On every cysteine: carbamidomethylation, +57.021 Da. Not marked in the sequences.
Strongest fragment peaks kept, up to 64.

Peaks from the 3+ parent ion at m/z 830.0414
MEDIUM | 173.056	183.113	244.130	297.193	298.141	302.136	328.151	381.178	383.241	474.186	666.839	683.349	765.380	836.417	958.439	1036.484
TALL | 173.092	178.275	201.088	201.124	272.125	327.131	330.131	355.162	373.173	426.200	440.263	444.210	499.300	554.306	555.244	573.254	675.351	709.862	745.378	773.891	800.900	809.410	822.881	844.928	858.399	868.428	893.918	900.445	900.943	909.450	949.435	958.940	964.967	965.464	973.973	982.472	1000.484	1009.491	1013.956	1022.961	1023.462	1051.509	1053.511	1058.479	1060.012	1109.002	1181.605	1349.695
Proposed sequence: GDVTAEEAAGAS(+79.97)PAKANGQENGHVK
ID confidence: confident
Modified residues: phosphorylation on S12
Matched intensity: 83%
Observed mass: 2487.102 Da
Residues whose order the peaks leave open: G1-D2, G10-S12, P13-A14, G18-Q19, H23-K25
Identified fragments:
  383.241 y3
  440.263 y4
  554.306 y5
  683.349 y6
  868.428 y8
  982.472 y9
  1053.511 y10
  1181.605 y11
  1349.695 y13
  675.351 y13 2+
  822.881 y16 2+
  858.399 y17 2+
  893.918 y18 2+
  958.439 y19 2+
  1022.961 y20 2+
  1058.479 y21 2+
  1109.002 y22 2+
  173.056 b2
  272.125 b3
  373.173 b4
  444.210 b5
  573.254 b6
  1036.484 y10-NH3
  666.839 y13-NH3 2+
  709.862 y14-H3PO4 2+
  745.378 y15-H3PO4 2+
  773.891 y16-H3PO4 2+
  809.410 y17-H3PO4 2+
  844.928 y18-H3PO4 2+
  909.450 y19-H3PO4 2+
  949.435 y19-H2O 2+
  973.973 y20-H3PO4 2+
  1013.956 y20-H2O 2+
  1009.491 y21-H3PO4 2+
  1060.012 y22-H3PO4 2+
  355.162 b4-H2O
  426.200 b5-H2O
  555.244 b6-H2O
  244.130 a3
  173.092 int. TA
  183.113 int. VT-H2O
  201.088 int. AE
  201.124 int. VT
  297.193 int. PAK
  302.136 int. TAE
  330.131 int. AEE
  958.940 y19 2+ M+1
  1023.462 y20 2+ M+1

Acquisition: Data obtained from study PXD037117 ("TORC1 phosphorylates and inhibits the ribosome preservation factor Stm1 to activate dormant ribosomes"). The study covers Saccharomyces cerevisiae and Homo sapiens. Experimental condition: extract: phosphopeptides (Fe(III)-IMAC enrichment). Instrument: Orbitrap Fusion Lumos.